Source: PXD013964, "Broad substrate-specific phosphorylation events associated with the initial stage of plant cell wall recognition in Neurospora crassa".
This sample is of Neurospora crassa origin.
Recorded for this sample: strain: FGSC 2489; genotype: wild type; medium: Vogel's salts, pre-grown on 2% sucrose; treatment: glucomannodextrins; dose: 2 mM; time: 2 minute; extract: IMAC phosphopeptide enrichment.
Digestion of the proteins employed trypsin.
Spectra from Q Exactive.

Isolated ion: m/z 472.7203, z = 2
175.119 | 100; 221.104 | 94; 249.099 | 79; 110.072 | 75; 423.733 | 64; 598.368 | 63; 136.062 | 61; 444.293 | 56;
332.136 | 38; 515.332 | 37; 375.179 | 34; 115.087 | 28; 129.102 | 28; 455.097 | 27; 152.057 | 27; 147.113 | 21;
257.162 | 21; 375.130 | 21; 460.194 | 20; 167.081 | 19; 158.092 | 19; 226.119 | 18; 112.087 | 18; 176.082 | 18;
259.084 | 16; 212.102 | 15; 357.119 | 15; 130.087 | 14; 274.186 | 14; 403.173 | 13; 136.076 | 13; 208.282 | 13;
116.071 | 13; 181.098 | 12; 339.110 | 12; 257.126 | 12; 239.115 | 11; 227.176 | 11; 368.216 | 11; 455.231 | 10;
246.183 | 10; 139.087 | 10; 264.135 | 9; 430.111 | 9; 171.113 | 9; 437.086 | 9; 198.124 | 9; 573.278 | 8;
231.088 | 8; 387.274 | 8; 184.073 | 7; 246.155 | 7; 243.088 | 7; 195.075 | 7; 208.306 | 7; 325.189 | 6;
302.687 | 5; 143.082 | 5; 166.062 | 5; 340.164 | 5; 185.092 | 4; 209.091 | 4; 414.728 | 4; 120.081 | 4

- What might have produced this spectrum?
  [Gln->pyro-Glu]-QHT[Phospho]AGLVR
Estimated probability: 99%

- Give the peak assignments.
  immonium H at 110.072, immonium R-NH3 at 112.087, y1-NH3 at 158.092, GL internal at 171.113, y1 at 175.119, a2 at 221.104, b2-H2O at 231.088, b2 at 249.099, y2-NH3 at 257.162, y2 at 274.186, b3-H3PO4 at 332.136, y6-NH3 2+ at 340.164, y7-H3PO4 2+ at 368.216, y3 at 387.274, b4-H3PO4 at 403.173, parent-H3PO4 2+ at 423.733, b3 at 430.111, y4 at 444.293, b5-H3PO4 at 460.194, y5 at 515.332, b6-H3PO4 at 573.278, y6-H3PO4 at 598.368

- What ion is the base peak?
  The peak at m/z 175.119 comes from y1, that is, the last residue (R), charge 1+.

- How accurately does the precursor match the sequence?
  The m/z calculates to 472.7211, so the error is -1.7 ppm.

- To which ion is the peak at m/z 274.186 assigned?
  At m/z 274.186: y2, corresponding to the last 2 residues (VR), charge 1+.

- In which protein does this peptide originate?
  Sterol 3-beta-glucosyltransferase (apg-12, Q7S1I0), residues 719 to 726.